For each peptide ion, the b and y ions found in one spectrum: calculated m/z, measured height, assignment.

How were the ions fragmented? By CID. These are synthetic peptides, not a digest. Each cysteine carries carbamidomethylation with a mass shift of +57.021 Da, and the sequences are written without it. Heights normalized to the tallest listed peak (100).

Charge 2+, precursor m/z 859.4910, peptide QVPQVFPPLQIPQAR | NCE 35
246.156 | 1 y2; 325.187 | 3 b3; 374.215 | 1 y3; 413.251 | 1 y7 2+; 453.246 | 1 b4; 461.777 | 1 y8 2+
471.267 | 9 y4; 510.303 | 4 y9 2+; 552.314 | 4 b5; 583.838 | 1 y10 2+; 584.352 | 3 y5; 699.382 | 15 b6
712.410 | 2 y6; 745.928 | 100 y13 2+; 796.435 | 1 b7; 825.494 | 1 y7; 893.488 | 1 b8; 922.547 | 3 y8
1006.572 | 1 b9; 1019.600 | 47 y9; 1134.631 | 1 b10; 1166.668 | 12 y10; 1247.715 | 4 b11; 1265.736 | 2 y11
1344.767 | 1 b12; 1393.795 | 1 y12; 1472.826 | 1 b13; 1490.848 | 3 y13; 1543.863 | 1 b14

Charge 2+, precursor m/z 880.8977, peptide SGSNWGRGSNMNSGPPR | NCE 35
272.172 | 2 y2; 346.136 | 1 b4; 369.224 | 6 y3; 426.246 | 10 y4; 445.199 | 1 b9 2+; 480.222 | 2 y9 2+
502.221 | 1 b10 2+; 513.278 | 11 y5; 532.215 | 3 b5; 589.237 | 1 b6; 615.294 | 5 y12 2+; 627.321 | 9 y6
668.278 | 1 b13 2+; 708.333 | 12 y13 2+; 745.315 | 20 b15 2+; 745.338 | 20 b7; 758.361 | 12 y7; 765.355 | 5 y14 2+
793.842 | 1 b16 2+; 802.359 | 4 b8; 808.871 | 5 y15 2+; 837.382 | 8 y16 2+; 872.404 | 100 y8; 889.391 | 2 b9
959.436 | 7 y9; 1003.434 | 5 b10; 1016.458 | 54 y10; 1134.474 | 3 b11; 1172.559 | 1 y11; 1229.580 | 1 y12
1248.517 | 12 b12; 1335.549 | 7 b13; 1392.571 | 23 b14; 1489.624 | 1 b15; 1586.677 | 4 b16

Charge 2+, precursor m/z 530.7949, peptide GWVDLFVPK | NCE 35
244.108 | 59 b2; 244.166 | 59 y2; 245.655 | 1 y4 2+; 302.197 | 1 y5 2+; 343.176 | 28 b3; 343.234 | 28 y3
409.245 | 2 y7 2+; 458.203 | 3 b4; 490.302 | 9 y4; 502.284 | 2 y8 2+; 571.287 | 6 b5; 603.386 | 5 y5
718.356 | 57 b6; 718.413 | 57 y6; 817.424 | 100 b7; 817.482 | 100 y7; 914.477 | 1 b8

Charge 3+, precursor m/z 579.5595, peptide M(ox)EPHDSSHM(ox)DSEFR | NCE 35
175.119 | 1 y1; 226.119 | 1 y3 2+; 256.102 | 1 b4 2+; 277.085 | 7 b2; 313.616 | 1 b5 2+; 322.187 | 19 y2
357.132 | 1 b6 2+; 374.138 | 1 b3; 400.648 | 2 b7 2+; 400.666 | 2 y6 2+; 451.230 | 1 y3; 469.177 | 8 b8 2+
469.195 | 8 y7 2+; 511.197 | 3 b4; 512.711 | 2 y8 2+; 538.262 | 9 y4; 542.695 | 7 b9 2+; 556.227 | 8 y9 2+
600.208 | 4 b10 2+; 613.741 | 5 y10 2+; 626.224 | 6 b5; 643.724 | 1 b11 2+; 653.289 | 9 y5; 682.270 | 7 y11 2+
708.246 | 19 b12 2+; 713.256 | 1 b6; 730.797 | 100 y12 2+; 781.780 | 1 b13 2+; 795.318 | 1 y13 2+; 800.288 | 11 b7
800.324 | 11 y6; 937.347 | 2 b8; 937.383 | 2 y7; 1024.415 | 1 y8; 1084.382 | 1 b9; 1111.447 | 1 y9
1226.474 | 2 y10; 1286.441 | 1 b11

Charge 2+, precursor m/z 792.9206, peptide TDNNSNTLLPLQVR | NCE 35
274.187 | 2 y2; 331.125 | 1 b3; 402.246 | 3 y3; 445.168 | 1 b4; 470.303 | 2 y8 2+; 515.330 | 1 y4
527.324 | 1 y9 2+; 532.200 | 1 b5; 570.840 | 1 y10 2+; 612.383 | 100 y5; 646.243 | 2 b6; 684.883 | 2 y12 2+
725.467 | 26 y6; 742.397 | 1 y13 2+; 747.290 | 2 b7; 838.551 | 7 y7; 860.374 | 5 b8; 939.599 | 15 y8
973.458 | 22 b9; 1053.641 | 3 y9; 1070.511 | 1 b10; 1140.674 | 2 y10; 1183.595 | 2 b11; 1254.716 | 1 y11
1311.654 | 2 b12; 1368.759 | 1 y12; 1410.722 | 1 b13

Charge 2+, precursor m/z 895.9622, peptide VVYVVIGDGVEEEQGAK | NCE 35
275.171 | 3 y3; 362.207 | 10 b3; 403.230 | 3 y4; 445.217 | 1 y8 2+; 461.276 | 19 b4; 532.273 | 12 y5
560.344 | 30 b5; 661.315 | 19 y6; 665.828 | 1 y13 2+; 673.428 | 35 b6; 715.362 | 1 y14 2+; 730.450 | 15 b7
790.358 | 36 y7; 796.894 | 15 y15 2+; 845.477 | 15 b8; 846.428 | 4 y16 2+; 889.426 | 5 y8; 902.498 | 3 b9
946.448 | 25 y9; 1001.567 | 26 b10; 1061.475 | 32 y10; 1118.496 | 100 y11; 1130.609 | 11 b11; 1231.580 | 42 y12
1259.652 | 10 b12; 1330.649 | 18 y13; 1388.694 | 7 b13; 1429.717 | 3 y14; 1516.753 | 11 b14; 1573.774 | 3 b15
1592.780 | 1 y15; 1644.812 | 8 b16

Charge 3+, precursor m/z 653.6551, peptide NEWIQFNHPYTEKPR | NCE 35
244.093 | 5 b2; 265.158 | 1 y4 2+; 272.172 | 1 y2; 315.682 | 1 y5 2+; 397.214 | 1 y6 2+; 400.267 | 1 y3
430.172 | 20 b3; 445.740 | 4 y7 2+; 514.270 | 4 y8 2+; 529.309 | 1 y4; 535.246 | 1 b8 2+; 543.256 | 6 b4
571.291 | 7 y9 2+; 630.357 | 2 y5; 644.825 | 14 y10 2+; 671.315 | 1 b5; 708.855 | 34 y11 2+; 715.828 | 1 b11 2+
765.397 | 59 y12 2+; 780.349 | 1 b12 2+; 793.420 | 1 y6; 818.383 | 1 b6; 844.397 | 1 b13 2+; 858.436 | 100 y13 2+
890.473 | 2 y7; 892.923 | 1 b14 2+; 922.958 | 1 y14 2+; 932.426 | 1 b7; 1027.532 | 1 y8; 1069.485 | 1 b8
1141.575 | 1 y9; 1166.538 | 1 b9; 1288.643 | 1 y10; 1430.649 | 1 b11; 1559.691 | 1 b12

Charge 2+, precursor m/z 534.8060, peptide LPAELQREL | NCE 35
211.144 | 4 b2; 261.145 | 1 y2; 273.156 | 1 y4 2+; 282.181 | 2 b3; 329.698 | 1 y5 2+; 394.219 | 1 y6 2+
404.737 | 2 b7 2+; 411.224 | 8 b4; 417.246 | 7 y3; 429.738 | 1 y7 2+; 469.259 | 15 b8 2+; 478.264 | 100 y8 2+
524.308 | 3 b5; 545.304 | 11 y4; 652.366 | 2 b6; 658.388 | 14 y5; 787.431 | 10 y6; 808.468 | 2 b7
858.468 | 20 y7; 937.510 | 1 b8; 955.521 | 5 y8

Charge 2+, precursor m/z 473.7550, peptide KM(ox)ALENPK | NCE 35
147.113 | 11 y1; 230.633 | 6 b4 2+; 244.129 | 33 y4 2+; 244.166 | 33 y2; 276.138 | 16 b2; 295.154 | 3 b5 2+
336.190 | 10 y6 2+; 347.175 | 10 b3; 358.208 | 34 y3; 400.702 | 21 b7 2+; 409.707 | 24 y7 2+; 460.259 | 47 b4
487.251 | 16 y4; 589.301 | 50 b5; 600.335 | 16 y5; 671.372 | 47 y6; 703.344 | 29 b6; 800.397 | 14 b7
818.408 | 100 y7

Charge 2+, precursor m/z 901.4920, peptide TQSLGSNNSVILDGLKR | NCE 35
303.214 | 4 y2; 317.146 | 4 b3; 416.298 | 2 y3; 430.230 | 1 b4; 457.295 | 1 y8 2+; 473.319 | 88 y4
487.251 | 1 b5; 574.283 | 1 b6; 588.346 | 26 y5; 658.370 | 5 y12 2+; 686.881 | 18 y13 2+; 688.326 | 3 b7
701.430 | 50 y6; 743.423 | 25 y14 2+; 786.939 | 100 y15 2+; 802.369 | 6 b8; 814.436 | 59 b16 2+; 814.515 | 59 y7
850.968 | 5 y16 2+; 889.401 | 3 b9; 913.583 | 16 y8; 988.469 | 5 b10; 1000.615 | 27 y9; 1101.553 | 9 b11
1114.658 | 25 y10; 1214.638 | 4 b12; 1228.701 | 24 y11; 1315.733 | 22 y12; 1329.664 | 35 b13; 1372.754 | 59 y13
1386.686 | 1 b14; 1485.838 | 9 y14; 1499.770 | 3 b15; 1572.870 | 20 y15; 1627.865 | 4 b16

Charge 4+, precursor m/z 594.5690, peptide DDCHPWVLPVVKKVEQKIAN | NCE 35
204.098 | 1 y2; 223.142 | 1 y4 2+; 231.061 | 1 b2; 287.171 | 1 y5 2+; 310.519 | 1 y8 3+; 313.105 | 1 b5 2+
317.182 | 1 y3; 353.217 | 1 y9 3+; 386.240 | 1 y10 3+; 391.092 | 1 b3; 401.227 | 1 y7 2+; 406.145 | 1 b6 2+
419.263 | 1 y11 3+; 455.679 | 7 b7 2+; 465.274 | 1 y8 2+; 512.221 | 11 b8 2+; 525.610 | 1 b13 3+; 528.151 | 4 b4
529.322 | 5 y9 2+; 558.633 | 1 b14 3+; 560.748 | 4 b9 2+; 573.336 | 3 y5; 578.856 | 6 y10 2+; 584.357 | 1 y15 3+
601.647 | 1 b15 3+; 625.203 | 1 b5; 628.390 | 10 y11 2+; 644.333 | 1 b16 3+; 659.816 | 2 b11 2+; 662.395 | 5 y17 3+
676.917 | 100 y12 2+; 702.378 | 1 y6; 715.738 | 14 y18 3+; 723.864 | 1 b12 2+; 724.726 | 2 b18 3+; 733.459 | 12 y13 2+
748.405 | 5 b19 3+; 754.081 | 2 y19 3+; 782.993 | 3 y14 2+; 787.911 | 1 b13 2+; 801.446 | 1 y7; 811.283 | 4 b6
837.445 | 1 b14 2+; 876.033 | 1 y15 2+; 910.351 | 33 b7; 924.559 | 3 y16 2+; 929.541 | 1 y8; 993.088 | 1 y17 2+
1023.435 | 15 b8; 1030.043 | 1 b17 2+; 1057.636 | 1 y9; 1086.585 | 1 b18 2+; 1120.488 | 1 b9; 1156.705 | 1 y10
1219.556 | 1 b10; 1255.773 | 1 y11; 1318.625 | 1 b11

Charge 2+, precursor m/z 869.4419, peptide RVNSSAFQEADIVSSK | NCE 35
256.177 | 1 b2; 321.177 | 16 y3; 370.220 | 2 b3; 420.245 | 13 y4; 445.728 | 1 b8 2+; 457.252 | 2 b4
488.751 | 1 y9 2+; 510.249 | 6 b9 2+; 533.329 | 29 y5; 544.284 | 3 b5; 545.767 | 4 b10 2+; 562.285 | 1 y10 2+
603.281 | 11 b11 2+; 615.321 | 13 b6; 641.320 | 1 y12 2+; 648.356 | 9 y6; 659.823 | 7 b12 2+; 709.357 | 2 b13 2+
719.393 | 13 y7; 752.873 | 3 b14 2+; 762.389 | 20 b7; 791.391 | 1 y15 2+; 796.389 | 1 b15 2+; 848.436 | 9 y8
890.448 | 21 b8; 976.495 | 3 y9; 1019.490 | 23 b9; 1090.528 | 17 b10; 1123.563 | 5 y10; 1194.600 | 3 y11
1205.555 | 100 b11; 1281.632 | 2 y12; 1318.639 | 35 b12; 1368.664 | 1 y13; 1417.707 | 46 b13; 1482.707 | 1 y14
1504.739 | 12 b14; 1581.776 | 1 y15; 1591.771 | 6 b15